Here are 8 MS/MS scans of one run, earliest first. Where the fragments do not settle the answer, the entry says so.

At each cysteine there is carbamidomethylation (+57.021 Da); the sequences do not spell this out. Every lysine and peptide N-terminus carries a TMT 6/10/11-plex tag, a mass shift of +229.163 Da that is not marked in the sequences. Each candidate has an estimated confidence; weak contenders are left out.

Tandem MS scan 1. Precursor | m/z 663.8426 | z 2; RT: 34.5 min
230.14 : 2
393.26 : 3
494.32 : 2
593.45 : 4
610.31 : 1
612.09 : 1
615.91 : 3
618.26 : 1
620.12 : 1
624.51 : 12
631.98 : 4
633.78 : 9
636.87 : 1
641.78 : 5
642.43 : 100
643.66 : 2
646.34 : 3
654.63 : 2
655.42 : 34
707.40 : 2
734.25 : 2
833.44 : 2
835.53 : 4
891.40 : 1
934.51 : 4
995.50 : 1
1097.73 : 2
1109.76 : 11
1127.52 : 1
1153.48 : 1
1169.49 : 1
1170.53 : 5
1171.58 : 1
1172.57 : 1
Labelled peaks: 734.25 (y5+) | 934.51 (y7+ +TV) | 393.26 (b1+ +Y) | 494.32 (b2+ +T) | 593.45 (b3+ +V) | 707.40 (b4+ +N) | 835.53 (b5+ +Q) | 995.50 (b6+ +C)
Candidate: YTVNQCR(+0.98)R, 0.70

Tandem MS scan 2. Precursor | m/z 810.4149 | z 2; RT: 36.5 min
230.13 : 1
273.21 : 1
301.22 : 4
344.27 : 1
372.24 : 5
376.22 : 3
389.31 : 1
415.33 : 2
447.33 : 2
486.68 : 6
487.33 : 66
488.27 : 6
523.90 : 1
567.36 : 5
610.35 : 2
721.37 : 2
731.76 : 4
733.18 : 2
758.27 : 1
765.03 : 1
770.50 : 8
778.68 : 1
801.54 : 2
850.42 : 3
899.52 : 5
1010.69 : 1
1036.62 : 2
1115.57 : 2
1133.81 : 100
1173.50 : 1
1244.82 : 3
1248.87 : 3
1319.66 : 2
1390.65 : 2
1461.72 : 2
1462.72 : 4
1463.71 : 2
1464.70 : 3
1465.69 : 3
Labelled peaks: 376.22 (y1+ +K) | 447.33 (y2+ +A) | 610.35 (y3+ +Y) | 770.50 (y4+ +C) | 899.52 (y5+ +E) | 1133.81 (y7+ +PH) | 1248.87 (y8+ +D) | 301.22 (b1+ +A) | 372.24 (b2+ +A) | 487.33 (b3+ +D) | 721.37 (b5+ +PH) | 850.42 (b6+ +E) | 1173.50 (b8+ +CY) | 1244.82 (b9+ +A) | 801.54 (p-H2O++) | 488.27 (b3+ isotope)
Candidate: AADPHECYAK, 0.99

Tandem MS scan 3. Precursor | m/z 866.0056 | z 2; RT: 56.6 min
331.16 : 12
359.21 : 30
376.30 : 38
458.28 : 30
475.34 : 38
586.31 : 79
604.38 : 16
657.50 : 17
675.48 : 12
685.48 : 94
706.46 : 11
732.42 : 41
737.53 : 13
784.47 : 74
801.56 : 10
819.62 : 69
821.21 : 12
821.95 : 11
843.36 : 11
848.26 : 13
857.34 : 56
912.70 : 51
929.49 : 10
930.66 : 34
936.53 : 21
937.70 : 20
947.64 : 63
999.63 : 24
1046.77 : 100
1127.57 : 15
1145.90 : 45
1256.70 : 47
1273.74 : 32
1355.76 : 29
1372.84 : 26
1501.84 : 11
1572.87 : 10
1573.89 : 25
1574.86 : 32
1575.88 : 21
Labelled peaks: 376.30 (y1+ +K) | 586.31 (y3+ +LP) | 685.48 (y4+ +V) | 784.47 (y5+ +V) | 1372.84 (y10+) | 359.21 (b1+ +E) | 947.64 (b6+) | 1046.77 (b7+ +V) | 1355.76 (b10+ +VLP) | 929.49 (b6-H2O+) | 1127.57 (b8-H2O+) | 331.16 (a1+) | 675.48 (a4+) | 857.34 (p-H2O++)
Candidate: EN(+0.98)TQPFVVLPK, 0.60; or ENTQ(+0.98)PFVVLPK, 0.15; or EN(+0.98)TQPFVVPLK, 0.10

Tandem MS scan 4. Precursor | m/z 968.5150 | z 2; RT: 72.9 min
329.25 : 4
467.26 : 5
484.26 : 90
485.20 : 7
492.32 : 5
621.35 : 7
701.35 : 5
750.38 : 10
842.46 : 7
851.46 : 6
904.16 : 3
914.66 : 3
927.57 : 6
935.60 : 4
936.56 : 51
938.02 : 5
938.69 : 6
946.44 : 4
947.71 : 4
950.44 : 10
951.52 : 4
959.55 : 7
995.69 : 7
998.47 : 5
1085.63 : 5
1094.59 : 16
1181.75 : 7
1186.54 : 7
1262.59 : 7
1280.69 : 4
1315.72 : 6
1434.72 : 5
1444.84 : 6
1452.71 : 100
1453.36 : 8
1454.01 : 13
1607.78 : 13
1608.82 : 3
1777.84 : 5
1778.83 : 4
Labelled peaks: 484.26 (y4+) | 842.46 (y8+) | 998.47 (y10+ +GV) | 1085.63 (y11+ +S) | 1186.54 (y12+ +T) | 1315.72 (y13+ +E) | 1444.84 (y14+ +E) | 1607.78 (y15+ +Y) | 329.25 (b1+ +V) | 492.32 (b2+ +Y) | 621.35 (b3+ +E) | 750.38 (b4+ +E) | 851.46 (b5+ +T) | 995.69 (b7+ +SG) | 1094.59 (b8+ +V) | 1181.75 (b9+ +S) | 1280.69 (b10+ +V) | 1452.71 (b12+ +GD) | 467.26 (y4-NH3+) | 1262.59 (b10-H2O+) | 1434.72 (b12-H2O+) | 959.55 (p-H2O++) | 485.20 (y4+ isotope) | 1608.82 (y15+ isotope)
Candidate: VYEETSGVSVGDPVLR, 0.99

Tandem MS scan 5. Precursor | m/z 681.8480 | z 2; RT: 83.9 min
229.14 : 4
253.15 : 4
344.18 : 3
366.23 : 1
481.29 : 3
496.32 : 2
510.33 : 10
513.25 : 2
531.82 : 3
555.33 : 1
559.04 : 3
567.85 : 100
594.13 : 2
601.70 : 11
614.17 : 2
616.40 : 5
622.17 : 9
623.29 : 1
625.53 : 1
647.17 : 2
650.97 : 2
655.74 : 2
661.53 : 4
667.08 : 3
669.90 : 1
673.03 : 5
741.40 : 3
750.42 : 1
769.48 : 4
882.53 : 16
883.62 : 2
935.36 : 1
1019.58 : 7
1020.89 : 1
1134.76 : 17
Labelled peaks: 229.14 (y2+ +PL) | 344.18 (y3+ +D) | 481.29 (y4+ +H) | 622.17 (b3+ +YND) | 769.48 (b4+ +F) | 882.53 (b5+ +L) | 1019.58 (b6+ +H) | 510.33 (b6++) | 1134.76 (b7+ +D) | 567.85 (b7++) | 616.40 (b8++ +P) | 673.03 (p-H2O++) | 623.29 (b3+ isotope) | 883.62 (b5+ isotope)
Candidate: YNDFLHDPL, 0.99

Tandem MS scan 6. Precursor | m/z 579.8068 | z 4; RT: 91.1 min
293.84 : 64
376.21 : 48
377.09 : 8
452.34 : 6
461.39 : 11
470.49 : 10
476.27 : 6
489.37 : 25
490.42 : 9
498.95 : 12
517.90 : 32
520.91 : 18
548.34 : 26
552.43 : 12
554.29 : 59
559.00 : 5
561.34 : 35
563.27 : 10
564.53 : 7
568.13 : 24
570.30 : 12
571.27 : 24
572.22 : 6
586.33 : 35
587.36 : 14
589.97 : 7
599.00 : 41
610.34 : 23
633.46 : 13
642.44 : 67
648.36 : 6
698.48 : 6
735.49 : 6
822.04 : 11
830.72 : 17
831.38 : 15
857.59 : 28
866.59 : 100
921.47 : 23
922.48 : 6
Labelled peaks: 376.21 (y1+ +K) | 489.37 (y2+ +L) | 586.33 (y3+ +P) | 293.84 (y3++) | 470.49 (y6++ +E(+23.96)EA) | 520.91 (y7++ +T) | 570.30 (y8++ +V) | 599.00 (y9++ +G) | 642.44 (y10++ +S) | 476.27 (b2+ +VF) | 563.27 (b3+ +S) | 830.72 (b14++) | 633.46 (y10-H2O++) | 377.09 (y1+ isotope) | 490.42 (y2+ isotope) | 587.36 (y3+ isotope)
Candidate: VFSNGADLSGVTEEAPLK and an aluminium ion in place of three protons (+23.958 Da), position not fixed by the fragments, 0.90

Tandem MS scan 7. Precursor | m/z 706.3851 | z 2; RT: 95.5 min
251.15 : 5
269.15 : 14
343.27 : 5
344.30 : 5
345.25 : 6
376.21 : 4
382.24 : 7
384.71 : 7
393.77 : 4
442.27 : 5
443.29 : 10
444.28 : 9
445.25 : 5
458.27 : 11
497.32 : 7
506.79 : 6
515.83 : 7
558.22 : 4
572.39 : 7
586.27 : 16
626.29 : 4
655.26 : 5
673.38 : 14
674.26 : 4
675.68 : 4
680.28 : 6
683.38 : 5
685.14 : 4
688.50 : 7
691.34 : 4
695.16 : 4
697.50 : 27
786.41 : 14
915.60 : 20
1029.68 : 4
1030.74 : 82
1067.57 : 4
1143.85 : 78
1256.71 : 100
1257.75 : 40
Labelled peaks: 269.15 (y2+ +LH) | 382.24 (y3+ +I) | 497.32 (y4+ +D) | 626.29 (y5+ +E) | 1067.57 (y9+) | 345.25 (b1+ +D) | 458.27 (b2+ +L) | 586.27 (b3+ +Q) | 673.38 (b4+ +S) | 786.41 (b5+ +L) | 915.60 (b6+ +E) | 1030.74 (b7+ +D) | 1256.71 (b9+ +IL) | 251.15 (y2-H2O+) | 655.26 (b4-H2O+) | 558.22 (a3+) | 697.50 (p-H2O++) | 674.26 (b4+ isotope) | 1257.75 (b9+ isotope)
Candidate: DLQSLEDILH, 0.99

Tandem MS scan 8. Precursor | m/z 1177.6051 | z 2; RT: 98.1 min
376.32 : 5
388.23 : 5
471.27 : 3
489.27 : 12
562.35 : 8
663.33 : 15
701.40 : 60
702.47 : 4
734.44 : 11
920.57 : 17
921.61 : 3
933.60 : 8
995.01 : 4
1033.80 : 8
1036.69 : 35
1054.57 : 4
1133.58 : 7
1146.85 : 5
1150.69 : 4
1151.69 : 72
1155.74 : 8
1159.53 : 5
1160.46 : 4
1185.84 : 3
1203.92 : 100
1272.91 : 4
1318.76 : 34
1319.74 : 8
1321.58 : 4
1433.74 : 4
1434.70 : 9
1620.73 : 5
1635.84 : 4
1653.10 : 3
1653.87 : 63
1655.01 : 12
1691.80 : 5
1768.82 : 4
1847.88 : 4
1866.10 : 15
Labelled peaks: 376.32 (y1+ +K) | 562.35 (y2+ +W) | 663.33 (y3+ +T) | 734.44 (y4+ +A) | 920.57 (y5+ +W) | 1033.80 (y6+ +I) | 1146.85 (y7+ +I) | 1203.92 (y8+ +G) | 1318.76 (y9+ +N(+0.98)) | 1433.74 (y10+ +D) | 1653.87 (y12+ +GY) | 1768.82 (y13+ +N(+0.98)) | 1866.10 (y14+ +P) | 933.60 (y14++) | 388.23 (b2+ +AS) | 489.27 (b3+ +T) | 701.40 (b5+ +PN(+0.98)) | 1036.69 (b8+ +GYD) | 1151.69 (b9+ +N(+0.98)) | 1321.58 (b11+ +GI) | 1434.70 (b12+ +I) | 1620.73 (b13+ +W) | 1691.80 (b14+ +A) | 1185.84 (y8-H2O+) | 1635.84 (y12-H2O+) | 1847.88 (y14-H2O+) | 471.27 (b3-H2O+) | 1133.58 (b9-H2O+) | 702.47 (b5+ isotope) | 1319.74 (y9+ isotope) | 1655.01 (y12+ isotope)
Candidate: ASTPN(+0.98)GYDN(+0.98)GIIWATWK, 0.99

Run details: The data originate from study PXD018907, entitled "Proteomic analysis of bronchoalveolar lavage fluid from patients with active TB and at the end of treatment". Organism(s): Homo sapiens. Exploratory study of the host proteome in bronchoalveolar lavage fluid supernatant from tuberculosis patients, comparing active pretreatment TB cases with clinically cured patients at the end of standard 6-month therapy (one of whom later relapsed). All ten patient samples were multiplexed in a single TMT 10-plex set and fractionated into 10 fractions before LC-MS. BALF supernatant filtered, concentrated, albumin/IgG depleted, acetone precipitated, FASP trypsin digestion, TMT 10-plex labelling, pooled, C18 StageTip high-pH fractionation (10 fractions); nanoLC C18, Orbitrap Fusion Lumos, positive DDA SPS-MS3. The sample: material: bronchoalveolar lavage fluid supernatant; mixed groups: active TB pretreatment and end of treatment in one TMT set; extract: albumin and IgG depleted, C18 StageTip fractionated peptides; fraction: fraction 3. The proteins were cleaved with trypsin. For these measurements the instrument was Orbitrap Fusion Lumos and fragmentation was done by CID. Expect fragment mass errors of up to 0.5 m/z.